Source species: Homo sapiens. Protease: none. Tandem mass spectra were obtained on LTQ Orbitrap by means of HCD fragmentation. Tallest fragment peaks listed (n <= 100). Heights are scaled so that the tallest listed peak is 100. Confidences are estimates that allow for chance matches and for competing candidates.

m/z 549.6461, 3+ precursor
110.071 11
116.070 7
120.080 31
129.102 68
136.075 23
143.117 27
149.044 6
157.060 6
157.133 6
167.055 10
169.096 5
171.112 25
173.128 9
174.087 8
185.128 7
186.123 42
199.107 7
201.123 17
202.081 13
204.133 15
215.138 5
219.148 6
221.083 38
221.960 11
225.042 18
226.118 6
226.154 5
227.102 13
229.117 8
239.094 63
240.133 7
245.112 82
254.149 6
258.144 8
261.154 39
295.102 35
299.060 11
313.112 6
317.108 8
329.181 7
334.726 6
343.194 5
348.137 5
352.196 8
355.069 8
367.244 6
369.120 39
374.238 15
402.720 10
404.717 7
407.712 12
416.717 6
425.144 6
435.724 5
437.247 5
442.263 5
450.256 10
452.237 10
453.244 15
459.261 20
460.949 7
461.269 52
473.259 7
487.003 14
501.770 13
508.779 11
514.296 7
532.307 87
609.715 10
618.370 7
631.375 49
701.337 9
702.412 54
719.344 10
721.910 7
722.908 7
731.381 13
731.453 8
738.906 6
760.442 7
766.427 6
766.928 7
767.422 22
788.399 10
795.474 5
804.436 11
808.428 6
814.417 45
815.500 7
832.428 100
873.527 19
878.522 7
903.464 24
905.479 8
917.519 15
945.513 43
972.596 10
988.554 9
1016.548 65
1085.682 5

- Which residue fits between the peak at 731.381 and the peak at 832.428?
  Between the peaks lies a gap of 101.047, matching threonine (T), for which the residue mass is 101.048.

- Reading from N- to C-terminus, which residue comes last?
  G, glycine.

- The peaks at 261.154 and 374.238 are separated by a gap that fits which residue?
  gap=113.084; residue=leucine or isoleucine (L/I); residue mass=113.084

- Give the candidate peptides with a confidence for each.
  IGGPRSYTIAVASLGKG [secure, 99%]

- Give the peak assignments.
  204.13 -> y2; 261.15 -> y3; 374.24 -> y4; 461.27 -> y5; 532.31 -> y6; 631.38 -> y7; 702.41 -> y8; 815.50 -> y9; 738.91 -> y15(2+); 767.42 -> y16(2+); 171.11 -> b2; 731.38 -> b7; 832.43 -> b8; 416.72 -> b8(2+); 945.51 -> b9; 473.26 -> b9(2+); 1016.55 -> b10; 508.78 -> b10(2+); 186.12 -> y2-H2O; 514.30 -> y6-H2O; 258.14 -> y6-NH3(2+); 343.19 -> y8-NH3(2+); 814.42 -> b8-H2O; 407.71 -> b8-H2O(2+); 143.12 -> a2; 804.44 -> a8; 917.52 -> a9; 988.55 -> a10; 157.13 -> IA-CO internal; 173.13 -> SL-CO internal; 185.13 -> IA internal; 201.12 -> SL internal; 215.14 -> TI internal; 329.18 -> AVAS internal; 136.08 -> immonium Y

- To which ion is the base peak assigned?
  mz=832.428; ion=b8; description=the first 8 residues (IGGPRSYT), charge 1+

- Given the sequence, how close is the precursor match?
  The mass error is +0.8 ppm, as the calculated m/z is 549.6457.

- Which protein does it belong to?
  Alpha-galactosidase A (GLA, P06280), residues 359 to 375.